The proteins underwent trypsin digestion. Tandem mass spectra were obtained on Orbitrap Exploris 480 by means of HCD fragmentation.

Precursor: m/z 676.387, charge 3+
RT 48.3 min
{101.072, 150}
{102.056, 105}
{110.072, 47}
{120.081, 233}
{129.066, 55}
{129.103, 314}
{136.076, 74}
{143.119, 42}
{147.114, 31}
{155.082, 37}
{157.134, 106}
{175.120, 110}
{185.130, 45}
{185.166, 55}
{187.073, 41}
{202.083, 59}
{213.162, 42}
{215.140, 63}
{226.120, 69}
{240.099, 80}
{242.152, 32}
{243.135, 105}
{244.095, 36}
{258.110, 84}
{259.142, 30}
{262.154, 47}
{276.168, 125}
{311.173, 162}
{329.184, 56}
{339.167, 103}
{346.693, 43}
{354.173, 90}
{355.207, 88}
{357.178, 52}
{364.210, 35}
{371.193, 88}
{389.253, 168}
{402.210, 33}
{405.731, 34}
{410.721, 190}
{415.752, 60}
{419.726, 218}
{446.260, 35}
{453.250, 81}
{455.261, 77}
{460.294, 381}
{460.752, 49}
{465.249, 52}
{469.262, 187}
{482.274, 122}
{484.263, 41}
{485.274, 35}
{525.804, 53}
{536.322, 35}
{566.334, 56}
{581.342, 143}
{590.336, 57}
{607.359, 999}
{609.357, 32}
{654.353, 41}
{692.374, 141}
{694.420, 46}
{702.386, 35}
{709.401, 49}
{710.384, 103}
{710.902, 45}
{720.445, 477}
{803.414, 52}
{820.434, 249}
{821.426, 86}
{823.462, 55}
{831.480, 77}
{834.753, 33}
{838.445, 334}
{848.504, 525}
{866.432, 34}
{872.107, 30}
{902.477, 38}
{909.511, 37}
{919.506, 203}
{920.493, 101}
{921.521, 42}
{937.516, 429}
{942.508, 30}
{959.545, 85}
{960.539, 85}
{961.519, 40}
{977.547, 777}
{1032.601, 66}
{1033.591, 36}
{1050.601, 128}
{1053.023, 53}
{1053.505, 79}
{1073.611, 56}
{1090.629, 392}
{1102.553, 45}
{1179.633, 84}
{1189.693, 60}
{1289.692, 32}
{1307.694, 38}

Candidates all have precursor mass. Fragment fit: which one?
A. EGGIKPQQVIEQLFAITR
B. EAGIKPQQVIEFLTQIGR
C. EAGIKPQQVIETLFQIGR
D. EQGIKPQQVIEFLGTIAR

Option A.

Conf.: 99%
Peak annotations: 607.359 = y5, 977.547 = y8, 848.504 = y7, 720.445 = y6, 937.516 = b9, 1090.629 = y9, 460.294 = y4, 838.445 = b8, 820.434 = b8-H2O, 120.081 = imm. F, 419.726 = b8++, 919.506 = b9-H2O, 410.721 = b8-H2O++, 469.262 = b9++, 389.253 = y3, 101.072 = imm. Q, 692.374 = b7-H2O, 1050.601 = b10, 276.168 = y2, 482.274 = internal KPQQ, 175.120 = y1, 157.134 = internal AI-CO, 243.135 = internal IE, 102.056 = a1, 339.167 = b4-H2O, 710.384 = b7, 920.493 = b9-NH3, 371.193 = internal IEQ, 821.426 = b8-NH3, 959.545 = y8-H2O, 258.110 = internal EQ, 1179.633 = b11, 453.250 = internal PQQV, 240.099 = internal EQ-H2O, 831.480 = y7-NH3, 226.120 = internal PQ, 215.140 = internal IT, 415.752 = y7-H2O++, 1189.693 = y10, 590.336 = y5-NH3, 329.184 = a4, 566.334 = internal PQQVI, 1073.611 = y9-NH3, 185.166 = internal VI-CO, 525.804 = b10++, 357.178 = b4, 460.752 = b9-NH3++, 185.130 = internal AI, 710.902 = b13++, 346.693 = b7-H2O++, 213.162 = internal VI, 187.073 = b2, 654.353 = b12++, 1307.694 = b12, 244.095 = b3, 485.274 = b5, 702.386 = b13-NH3++, 1289.692 = b12-H2O, 242.152 = internal QL, 259.142 = y2-NH3